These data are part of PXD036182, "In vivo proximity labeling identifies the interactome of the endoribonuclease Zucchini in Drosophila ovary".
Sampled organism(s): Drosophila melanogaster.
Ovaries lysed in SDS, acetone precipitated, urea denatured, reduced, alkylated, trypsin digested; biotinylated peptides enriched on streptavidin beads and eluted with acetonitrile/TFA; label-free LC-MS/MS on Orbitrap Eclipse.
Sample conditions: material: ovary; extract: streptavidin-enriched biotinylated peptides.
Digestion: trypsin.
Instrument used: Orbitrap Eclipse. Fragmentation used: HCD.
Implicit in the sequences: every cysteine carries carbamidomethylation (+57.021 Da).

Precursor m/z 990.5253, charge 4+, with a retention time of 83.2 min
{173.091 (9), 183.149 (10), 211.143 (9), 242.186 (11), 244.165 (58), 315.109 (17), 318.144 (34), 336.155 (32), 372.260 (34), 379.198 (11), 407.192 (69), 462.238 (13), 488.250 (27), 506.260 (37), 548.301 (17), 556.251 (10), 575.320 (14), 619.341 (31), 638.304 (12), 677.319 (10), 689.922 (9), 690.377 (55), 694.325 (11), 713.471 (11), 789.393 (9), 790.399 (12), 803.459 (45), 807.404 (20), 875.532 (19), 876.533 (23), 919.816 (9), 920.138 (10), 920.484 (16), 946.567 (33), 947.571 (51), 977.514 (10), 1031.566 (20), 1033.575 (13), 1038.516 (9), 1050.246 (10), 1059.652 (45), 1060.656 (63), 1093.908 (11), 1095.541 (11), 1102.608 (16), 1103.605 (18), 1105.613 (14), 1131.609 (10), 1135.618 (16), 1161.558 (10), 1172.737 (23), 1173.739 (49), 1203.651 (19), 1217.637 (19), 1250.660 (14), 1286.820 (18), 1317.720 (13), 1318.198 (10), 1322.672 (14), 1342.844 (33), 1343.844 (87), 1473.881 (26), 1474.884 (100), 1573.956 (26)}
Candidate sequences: {"LPVEELCQEVKNFDAAIVRSDTKITAEVLAAGSGSLK": "probable"}
Modified residues: only the fixed ones | Precursor mass error: -0.0 ppm | Share of listed intensity explained: 17% | Backbone bonds with an ion: 9 of 36 | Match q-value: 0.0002 | Organism: Drosophila melanogaster | Observed mass: 3958.072 Da
Assignments:
{173.091 (9) = none, 183.149 (10) = a2, 211.143 (9) = b2, 242.186 (11) = y2-H2O, 244.165 (58) = none, 315.109 (17) = none, 318.144 (34) = none, 336.155 (32) = none, 372.260 (34) = none, 379.198 (11) = none, 407.192 (69) = none, 462.238 (13) = none, 488.250 (27) = none, 506.260 (37) = none, 548.301 (17) = y6, 556.251 (10) = none, 575.320 (14) = none, 619.341 (31) = y7, 638.304 (12) = none, 677.319 (10) = none, 689.922 (9) = none, 690.377 (55) = y8, 694.325 (11) = none, 713.471 (11) = none, 789.393 (9) = none, 790.399 (12) = none, 803.459 (45) = y9, 807.404 (20) = none, 875.532 (19) = none, 876.533 (23) = none, 919.816 (9) = none, 920.138 (10) = none, 920.484 (16) = none, 946.567 (33) = none, 947.571 (51) = none, 977.514 (10) = none, 1031.566 (20) = y11, 1033.575 (13) = none, 1038.516 (9) = none, 1050.246 (10) = none, 1059.652 (45) = none, 1060.656 (63) = none, 1093.908 (11) = none, 1095.541 (11) = none, 1102.608 (16) = y12, 1103.605 (18) = y12 13C, 1105.613 (14) = none, 1131.609 (10) = none, 1135.618 (16) = none, 1161.558 (10) = none, 1172.737 (23) = none, 1173.739 (49) = none, 1203.651 (19) = y13, 1217.637 (19) = none, 1250.660 (14) = none, 1286.820 (18) = none, 1317.720 (13) = y26++, 1318.198 (10) = none, 1322.672 (14) = none, 1342.844 (33) = none, 1343.844 (87) = none, 1473.881 (26) = none, 1474.884 (100) = none, 1573.956 (26) = none}
Probable co-eluting peptide: ATYAVMGLLIAYQVLKPK, charge 2, m/z 990.07; its peaks: b2 173.09, y2 244.17, b3 336.16, y3 372.26, b4 407.19, b5 506.26, b7 694.33, b8 807.40, y7 875.53, b9 920.48, y8 946.57, b10 1033.58, y9 1059.65, y10 1172.74, y12 1342.84, y13 1473.88